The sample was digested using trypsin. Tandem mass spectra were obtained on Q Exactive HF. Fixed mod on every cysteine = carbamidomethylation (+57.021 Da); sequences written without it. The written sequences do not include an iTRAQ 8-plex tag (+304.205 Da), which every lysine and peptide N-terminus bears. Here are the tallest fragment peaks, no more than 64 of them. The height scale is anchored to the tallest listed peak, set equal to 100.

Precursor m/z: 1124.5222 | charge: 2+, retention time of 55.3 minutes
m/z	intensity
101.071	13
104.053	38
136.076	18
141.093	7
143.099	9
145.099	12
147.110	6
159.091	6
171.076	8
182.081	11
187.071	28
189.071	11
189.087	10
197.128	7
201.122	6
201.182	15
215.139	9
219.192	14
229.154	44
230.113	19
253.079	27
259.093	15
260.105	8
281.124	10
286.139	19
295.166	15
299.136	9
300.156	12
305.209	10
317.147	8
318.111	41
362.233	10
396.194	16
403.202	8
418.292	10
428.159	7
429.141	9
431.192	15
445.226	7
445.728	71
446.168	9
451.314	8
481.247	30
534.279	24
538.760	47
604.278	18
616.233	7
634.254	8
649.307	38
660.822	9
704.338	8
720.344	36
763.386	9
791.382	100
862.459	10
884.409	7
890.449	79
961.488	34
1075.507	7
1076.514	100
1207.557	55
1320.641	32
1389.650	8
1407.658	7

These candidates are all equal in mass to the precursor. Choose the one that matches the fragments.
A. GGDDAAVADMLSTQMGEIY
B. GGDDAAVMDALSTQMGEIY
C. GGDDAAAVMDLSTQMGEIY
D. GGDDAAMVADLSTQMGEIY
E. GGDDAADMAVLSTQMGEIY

Answer: A

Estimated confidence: firm
Assigned peaks: y1+ +Y 182.081 | y2+ +I 295.166 | b1+ +G 362.233 | b3+ +GD 534.279 | b4+ +D 649.307 | b5+ +A 720.344 | b6+ +A 791.382 | b7+ +V 890.449 | b8+ +A 961.488 | b9+ +D 1076.514 | b10+ +M 1207.557 | b11+ +L 1320.641 | b12+ +S 1407.658 | b12-H2O+ 1389.650 | a6+ 763.386 | a7+ 862.459 | internal ST-H2O 171.076 | internal DA 187.071 | internal ST 189.087 | internal LS 201.122 | internal TQ 230.113 | internal QM 260.105 | internal VAD 286.139 | internal STQ-H2O 299.136 | internal GEI 300.156 | internal STQ 317.147 | internal ADM 318.111 | internal ADML 431.192 | internal QMGE 446.168 | immonium Q 101.071 | immonium M 104.053 | immonium Y 136.076